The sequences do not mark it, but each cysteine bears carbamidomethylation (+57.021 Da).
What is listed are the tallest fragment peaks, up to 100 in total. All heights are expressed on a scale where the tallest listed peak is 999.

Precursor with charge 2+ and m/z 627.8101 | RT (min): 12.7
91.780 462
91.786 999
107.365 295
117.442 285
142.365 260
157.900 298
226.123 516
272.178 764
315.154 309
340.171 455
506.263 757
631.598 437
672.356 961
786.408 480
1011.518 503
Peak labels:
| m/z | ion |
|---|---|
| 672.356 | y5 |
| 786.408 | y6 |
| 226.123 | b2 |
ID: QPAGDNFRGHR
Estimated confidence: low
Other possibilities: none found
Observed mass: 1253.606 Da

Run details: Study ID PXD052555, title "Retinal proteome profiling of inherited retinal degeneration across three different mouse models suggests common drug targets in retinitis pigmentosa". The sample under study is from Mus musculus. Conditions of this sample: material: retina; genotype: Pde6b rd10 homozygous; health: retinitis pigmentosa model; time: postnatal day 38; setting: dark rearing to postnatal day 28, then cyclic light rearing for 9 days; sex: male. Protein digestion was performed with trypsin. Mass spectrometer: Q Exactive. Fragmentation method: HCD.